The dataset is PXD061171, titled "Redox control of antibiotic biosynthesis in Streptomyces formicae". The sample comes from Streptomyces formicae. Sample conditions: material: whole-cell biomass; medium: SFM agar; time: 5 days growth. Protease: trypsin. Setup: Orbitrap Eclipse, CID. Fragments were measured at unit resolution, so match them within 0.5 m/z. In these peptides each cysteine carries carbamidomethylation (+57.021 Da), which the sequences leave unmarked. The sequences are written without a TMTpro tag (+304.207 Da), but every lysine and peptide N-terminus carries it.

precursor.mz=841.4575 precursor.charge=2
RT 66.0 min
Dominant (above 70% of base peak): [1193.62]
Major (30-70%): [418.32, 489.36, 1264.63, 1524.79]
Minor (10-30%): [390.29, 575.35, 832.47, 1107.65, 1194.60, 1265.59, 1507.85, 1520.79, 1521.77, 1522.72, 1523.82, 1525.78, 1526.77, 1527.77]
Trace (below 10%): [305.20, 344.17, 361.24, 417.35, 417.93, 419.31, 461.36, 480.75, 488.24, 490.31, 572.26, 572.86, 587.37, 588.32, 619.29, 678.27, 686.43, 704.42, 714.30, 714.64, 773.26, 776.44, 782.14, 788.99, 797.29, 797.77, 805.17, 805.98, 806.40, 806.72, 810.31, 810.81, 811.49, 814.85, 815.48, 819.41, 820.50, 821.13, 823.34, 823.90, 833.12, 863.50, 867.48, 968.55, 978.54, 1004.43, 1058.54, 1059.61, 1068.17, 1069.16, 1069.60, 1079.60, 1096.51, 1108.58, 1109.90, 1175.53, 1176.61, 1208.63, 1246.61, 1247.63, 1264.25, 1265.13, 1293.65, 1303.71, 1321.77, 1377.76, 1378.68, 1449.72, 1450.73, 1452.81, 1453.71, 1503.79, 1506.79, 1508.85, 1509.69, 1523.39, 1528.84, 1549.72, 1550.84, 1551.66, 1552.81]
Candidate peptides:
#1 LAPQTYETLGER [secure, 99%]
Formula: C68[13C]7H121N17[15N]2O24; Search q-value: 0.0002; Source protein: Putative cellulose-binding protein (KY5_3317c, A0A291QA34); Position in protein: 68-79; Protein's organism: Streptomyces formicae
Fragment matches: 361.24 = y3 | 390.29 = a1 | 418.32 = b1 | 419.31 = b1 isotope | 461.36 = a2 | 489.36 = b2 | 490.31 = b2 isotope | 575.35 = y5 | 704.42 = y6 | 815.48 = b5 | 832.47 = precursor-H2O++ | 867.48 = y7 | 968.55 = y8 | 978.54 = b6 | 1107.65 = b7 | 1108.58 = b7 isotope | 1193.62 = y10 | 1194.60 = y10 isotope | 1208.63 = b8 | 1246.61 = y11-H2O | 1264.63 = y11 | 1303.71 = b9-H2O | 1321.77 = b9 | 1507.85 = b11 | 1508.85 = b11 isotope